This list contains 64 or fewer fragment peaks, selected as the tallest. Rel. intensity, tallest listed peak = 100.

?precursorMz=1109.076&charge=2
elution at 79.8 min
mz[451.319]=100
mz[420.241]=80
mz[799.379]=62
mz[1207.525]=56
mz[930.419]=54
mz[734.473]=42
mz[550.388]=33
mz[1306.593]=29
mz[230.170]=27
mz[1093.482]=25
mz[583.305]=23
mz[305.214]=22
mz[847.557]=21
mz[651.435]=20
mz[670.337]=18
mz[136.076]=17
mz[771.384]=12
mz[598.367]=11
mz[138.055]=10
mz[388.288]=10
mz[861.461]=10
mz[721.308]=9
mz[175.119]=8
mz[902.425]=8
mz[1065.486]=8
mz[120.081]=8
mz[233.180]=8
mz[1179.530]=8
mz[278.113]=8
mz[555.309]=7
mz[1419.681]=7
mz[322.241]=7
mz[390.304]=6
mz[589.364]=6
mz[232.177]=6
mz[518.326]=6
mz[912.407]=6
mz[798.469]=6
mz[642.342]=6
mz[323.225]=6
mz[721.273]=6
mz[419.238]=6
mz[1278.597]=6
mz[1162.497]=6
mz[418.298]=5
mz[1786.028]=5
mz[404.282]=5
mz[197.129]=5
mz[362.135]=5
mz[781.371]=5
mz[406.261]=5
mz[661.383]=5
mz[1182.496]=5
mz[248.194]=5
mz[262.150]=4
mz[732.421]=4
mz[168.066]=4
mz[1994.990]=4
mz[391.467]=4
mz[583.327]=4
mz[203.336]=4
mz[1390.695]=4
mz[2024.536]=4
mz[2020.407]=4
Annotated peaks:
- y1, 451.319
- y2, 550.388
- y3, 651.435
- y4, 798.469
- b1, 420.241
- b2, 583.305
- b3, 670.337
- b4, 799.379
- b5, 930.419
- b6, 1093.482
- b7, 1207.525
- b8, 1306.593
- b9, 1419.681
- y4-CH4SO, 734.473
- y5-CH4SO, 847.557
- b4-H2O, 781.371
- b5-H2O, 912.407
- a2, 555.309
- a3, 642.342
- a4, 771.384
- a5, 902.425
- a6, 1065.486
- a7, 1179.530
- a8, 1278.597
- int(YN), 278.113
- immonium Y, 136.076
- tag ion, 305.214
Proposed peptides:
* (+304.21)-DYSEMYNVIM(+15.99)TVK(+304.21) (confident)
Calculated monoisotopic mass: 2216.1354 Da
Intensity explained: 74%
Bond coverage: 12 of 12
Protein's organism: Rattus norvegicus

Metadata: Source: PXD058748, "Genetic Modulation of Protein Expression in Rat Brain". The sample under study is from Rattus norvegicus. Sample conditions: material: whole brain. Proteins were proteolysed with trypsin. Note that the data were acquired on Orbitrap Fusion with HCD fragmentation.